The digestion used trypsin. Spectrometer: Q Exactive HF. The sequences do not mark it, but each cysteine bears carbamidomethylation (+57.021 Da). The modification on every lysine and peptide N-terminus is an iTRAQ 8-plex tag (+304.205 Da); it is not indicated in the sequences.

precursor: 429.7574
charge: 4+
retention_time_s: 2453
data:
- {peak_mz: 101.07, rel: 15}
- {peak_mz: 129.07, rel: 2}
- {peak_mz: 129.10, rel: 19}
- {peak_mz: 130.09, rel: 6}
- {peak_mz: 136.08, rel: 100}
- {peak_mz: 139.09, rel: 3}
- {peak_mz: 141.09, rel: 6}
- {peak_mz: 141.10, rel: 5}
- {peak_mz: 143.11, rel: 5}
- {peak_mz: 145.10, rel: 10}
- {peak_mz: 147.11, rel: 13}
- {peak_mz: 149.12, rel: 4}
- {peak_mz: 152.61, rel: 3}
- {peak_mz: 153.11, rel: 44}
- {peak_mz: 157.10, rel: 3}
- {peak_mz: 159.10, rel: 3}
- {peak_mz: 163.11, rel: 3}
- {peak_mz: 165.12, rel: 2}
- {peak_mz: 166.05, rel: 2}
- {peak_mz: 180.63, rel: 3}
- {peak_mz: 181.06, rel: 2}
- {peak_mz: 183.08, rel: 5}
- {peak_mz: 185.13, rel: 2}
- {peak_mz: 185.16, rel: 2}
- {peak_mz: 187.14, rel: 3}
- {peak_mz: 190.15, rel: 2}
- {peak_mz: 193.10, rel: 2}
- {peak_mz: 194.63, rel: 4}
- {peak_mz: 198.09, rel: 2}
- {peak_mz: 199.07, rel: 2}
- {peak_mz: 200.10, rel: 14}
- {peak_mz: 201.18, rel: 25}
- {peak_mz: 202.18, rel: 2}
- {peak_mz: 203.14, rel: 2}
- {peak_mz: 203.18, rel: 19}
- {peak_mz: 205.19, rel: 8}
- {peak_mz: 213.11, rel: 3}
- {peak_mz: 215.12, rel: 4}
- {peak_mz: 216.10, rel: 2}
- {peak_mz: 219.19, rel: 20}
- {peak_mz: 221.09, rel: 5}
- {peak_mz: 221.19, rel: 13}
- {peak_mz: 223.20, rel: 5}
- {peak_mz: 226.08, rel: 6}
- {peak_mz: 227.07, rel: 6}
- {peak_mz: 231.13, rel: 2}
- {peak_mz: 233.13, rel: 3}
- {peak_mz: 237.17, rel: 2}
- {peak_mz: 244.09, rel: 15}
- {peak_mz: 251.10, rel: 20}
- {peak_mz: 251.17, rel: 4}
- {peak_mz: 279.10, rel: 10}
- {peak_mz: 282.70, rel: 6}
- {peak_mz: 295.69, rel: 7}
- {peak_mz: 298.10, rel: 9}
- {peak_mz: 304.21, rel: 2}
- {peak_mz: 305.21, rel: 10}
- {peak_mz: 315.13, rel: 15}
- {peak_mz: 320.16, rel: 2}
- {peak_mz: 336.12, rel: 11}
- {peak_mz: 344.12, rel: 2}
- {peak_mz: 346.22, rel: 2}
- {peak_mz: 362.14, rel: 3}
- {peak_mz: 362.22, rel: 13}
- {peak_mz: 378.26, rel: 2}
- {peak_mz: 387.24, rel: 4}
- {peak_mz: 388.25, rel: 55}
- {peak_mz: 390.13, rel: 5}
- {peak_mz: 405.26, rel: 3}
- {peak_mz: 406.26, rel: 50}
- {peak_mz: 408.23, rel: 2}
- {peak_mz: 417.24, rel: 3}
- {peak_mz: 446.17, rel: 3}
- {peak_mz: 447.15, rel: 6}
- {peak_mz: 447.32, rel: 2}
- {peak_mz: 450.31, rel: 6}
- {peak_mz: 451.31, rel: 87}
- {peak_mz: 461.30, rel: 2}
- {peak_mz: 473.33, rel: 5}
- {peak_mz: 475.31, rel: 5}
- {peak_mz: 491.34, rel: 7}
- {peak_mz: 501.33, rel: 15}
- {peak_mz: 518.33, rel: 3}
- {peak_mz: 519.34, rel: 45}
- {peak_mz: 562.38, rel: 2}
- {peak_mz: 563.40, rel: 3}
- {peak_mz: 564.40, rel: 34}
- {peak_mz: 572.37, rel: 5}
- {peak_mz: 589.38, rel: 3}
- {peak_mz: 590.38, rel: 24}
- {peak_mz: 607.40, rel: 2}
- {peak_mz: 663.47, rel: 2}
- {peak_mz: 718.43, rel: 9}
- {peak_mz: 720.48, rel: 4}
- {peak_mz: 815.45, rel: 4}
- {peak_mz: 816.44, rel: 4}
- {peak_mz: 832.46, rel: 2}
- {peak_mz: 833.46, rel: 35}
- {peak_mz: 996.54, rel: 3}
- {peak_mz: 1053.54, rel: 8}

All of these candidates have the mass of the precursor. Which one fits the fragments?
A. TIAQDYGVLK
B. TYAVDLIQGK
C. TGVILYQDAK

A. Ion types: b and y; matched: 11 for A, 2 for B and 2 for C.

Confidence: high
Identified fragments: 451.31 [y1], 564.40 [y2], 282.70 [y2++], 663.47 [y3], 720.48 [y4], 406.26 [b1], 519.34 [b2], 590.38 [b3], 718.43 [b4], 833.46 [b5], 1053.54 [b7], 501.33 [b2-H2O], 572.37 [b3-H2O], 815.45 [b5-H2O], 816.44 [b5-NH3], 378.26 [a1], 491.34 [a2], 562.38 [a3], 129.10 [GV-CO internal], 157.10 [GV internal], 185.13 [IA internal], 193.10 [YG-CO internal], 200.10 [AQ internal], 216.10 [QD-CO internal], 221.09 [YG internal], 244.09 [QD internal], 251.10 [DY-CO internal], 279.10 [DY internal], 315.13 [AQD internal], 320.16 [YGV internal], 336.12 [DYG internal], 101.07 [Imm-Q], 136.08 [Imm-Y], 305.21 [whole tag]